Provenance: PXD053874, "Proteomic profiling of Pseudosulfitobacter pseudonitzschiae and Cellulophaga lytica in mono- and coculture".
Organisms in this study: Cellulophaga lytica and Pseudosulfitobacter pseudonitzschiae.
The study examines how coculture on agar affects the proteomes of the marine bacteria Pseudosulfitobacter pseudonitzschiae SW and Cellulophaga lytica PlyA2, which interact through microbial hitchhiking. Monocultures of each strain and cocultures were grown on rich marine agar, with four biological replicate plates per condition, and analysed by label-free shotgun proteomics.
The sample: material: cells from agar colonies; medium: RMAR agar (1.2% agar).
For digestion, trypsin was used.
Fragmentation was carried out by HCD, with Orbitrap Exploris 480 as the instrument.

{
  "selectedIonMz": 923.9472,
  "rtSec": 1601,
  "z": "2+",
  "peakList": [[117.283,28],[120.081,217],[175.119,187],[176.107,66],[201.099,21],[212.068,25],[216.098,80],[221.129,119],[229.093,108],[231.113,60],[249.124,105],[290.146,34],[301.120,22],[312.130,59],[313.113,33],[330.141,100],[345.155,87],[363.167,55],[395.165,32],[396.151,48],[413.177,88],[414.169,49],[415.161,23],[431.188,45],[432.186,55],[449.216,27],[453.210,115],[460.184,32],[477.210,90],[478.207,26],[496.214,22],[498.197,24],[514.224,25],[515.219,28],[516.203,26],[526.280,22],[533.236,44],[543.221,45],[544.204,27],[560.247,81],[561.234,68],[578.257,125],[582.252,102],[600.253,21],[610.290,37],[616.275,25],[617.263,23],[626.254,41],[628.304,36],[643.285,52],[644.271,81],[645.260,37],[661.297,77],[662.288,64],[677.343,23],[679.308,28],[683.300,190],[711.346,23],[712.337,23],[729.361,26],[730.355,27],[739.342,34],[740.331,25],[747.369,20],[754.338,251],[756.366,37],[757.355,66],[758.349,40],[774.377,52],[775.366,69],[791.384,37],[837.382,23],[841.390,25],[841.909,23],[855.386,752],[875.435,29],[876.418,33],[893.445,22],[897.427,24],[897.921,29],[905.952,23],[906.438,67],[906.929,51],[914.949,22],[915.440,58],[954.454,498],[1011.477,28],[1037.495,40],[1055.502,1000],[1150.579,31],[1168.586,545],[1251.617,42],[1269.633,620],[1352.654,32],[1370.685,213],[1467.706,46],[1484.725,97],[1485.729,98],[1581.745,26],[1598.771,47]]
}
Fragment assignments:
y1	175.119
y2	290.146
y3	453.210
y4	582.252
y5	683.300
y6	754.338
y7	855.386
y8	954.454
y9	1055.502
y10	1168.586
y11	1269.633
y12	1370.685
y13	1484.725
y14	1598.771
b2	249.124
b3	363.167
b4	477.210
b5	578.257
b6	679.308
b8	893.445
y7-H2O	837.382
y9-H2O	1037.495
y10-H2O	1150.579
y11-H2O	1251.617
y13-NH3	1467.706
y14-NH3	1581.745
b2-H2O	231.113
b3-H2O	345.155
b4-NH3	460.184
b5-H2O	560.247
b5-NH3	561.234
b6-H2O	661.297
b7-H2O	774.377
b7-NH3	775.366
b8-H2O	875.435
b8-NH3	876.418
a2	221.129
a4	449.216
precursor-H2O++	914.949
precursor-NH3++	915.440
int NN-CO	201.099
int TN	216.098
int NN	229.093
int TNN-H2O	312.130
int TNN	330.141
int TNNT	431.188
imm(F)	120.081
y13 isotope	1485.729
Rank 1: FTNNTTLTVTATEYDR (prob. 99%)
PTMs: none
Calculated monoisotopic mass: 1845.8745 Da
Precursor mass error: +2.9 ppm
Cleavages seen: 14 of 15
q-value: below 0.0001
Protein match: Protein translocase subunit SecA (secA, F0RFD6)
Protein positions: 123-138
Measured neutral mass: 1845.880 Da
Residues whose order the peaks leave open: F1-T2